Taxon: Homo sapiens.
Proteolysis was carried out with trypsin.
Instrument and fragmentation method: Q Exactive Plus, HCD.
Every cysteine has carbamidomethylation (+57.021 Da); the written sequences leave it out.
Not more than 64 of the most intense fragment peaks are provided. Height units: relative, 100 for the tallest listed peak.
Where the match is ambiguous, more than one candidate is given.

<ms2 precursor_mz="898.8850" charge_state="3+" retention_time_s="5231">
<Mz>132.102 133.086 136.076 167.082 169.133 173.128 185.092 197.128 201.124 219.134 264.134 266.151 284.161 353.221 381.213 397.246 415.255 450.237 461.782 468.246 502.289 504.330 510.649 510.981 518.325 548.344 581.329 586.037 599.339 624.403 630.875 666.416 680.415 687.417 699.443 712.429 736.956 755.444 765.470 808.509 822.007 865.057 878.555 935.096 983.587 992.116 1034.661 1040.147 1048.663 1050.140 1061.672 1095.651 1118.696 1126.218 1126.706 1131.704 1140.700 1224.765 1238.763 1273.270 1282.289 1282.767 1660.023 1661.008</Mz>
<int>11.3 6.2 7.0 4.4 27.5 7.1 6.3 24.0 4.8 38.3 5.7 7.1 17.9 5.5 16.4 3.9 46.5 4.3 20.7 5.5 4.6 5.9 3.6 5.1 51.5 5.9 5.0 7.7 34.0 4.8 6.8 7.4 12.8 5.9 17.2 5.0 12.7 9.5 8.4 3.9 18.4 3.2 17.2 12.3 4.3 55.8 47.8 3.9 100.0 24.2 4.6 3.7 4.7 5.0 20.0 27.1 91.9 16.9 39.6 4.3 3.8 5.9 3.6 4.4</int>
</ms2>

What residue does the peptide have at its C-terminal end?
Leucine or isoleucine, written L/I.

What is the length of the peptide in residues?
Its length is 25 residues.

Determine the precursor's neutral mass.
First m/z − 1.00728, then × 3: 2693.633 Da.

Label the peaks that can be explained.
y1 at 132.102 | internal-PS-18 at 167.082 | internal-PV-28 at 169.133 | internal-PS at 185.092 | internal-PV at 197.128 | y2-18 at 201.124 | y2 at 219.134 | internal-SPV-18 at 266.151 | internal-SPV at 284.161 | internal-PSPV at 381.213 | y4-18 at 397.246 | y4 at 415.255 | b8^2 at 461.782 | internal-PSPVS at 468.246 | y5 at 502.289 | b9^2 at 518.325 | y6-18 at 581.329 | y6 at 599.339 | b11^2 at 630.875 | b12^2 at 680.415 | y7 at 712.429 | b13^2 at 736.956 | b14^2 at 765.470 | b15^2 at 822.007 | b16^2 at 878.555 | b17^2 at 935.096 | b18-17^2 at 983.587 | b18^2 at 992.116 | b19-17^2 at 1040.147 | b19^2 at 1048.663 | b21-18^2 at 1131.704 | b21^2 at 1140.700 | b23^2 at 1238.763 | b24-18^2 at 1273.270 | b24^2 at 1282.289 | y16 at 1660.023

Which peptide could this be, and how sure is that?
RRPLSQLALPQVLGLILNLPSPVSL [0.99]

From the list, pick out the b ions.
b8, b9, b11, b12, b13, b14, b15, b16, b17, b18, b19, b21, b23 and b24.

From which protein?
Josephin-2 (JOSD2, Q8TAC2), residues 90 to 114.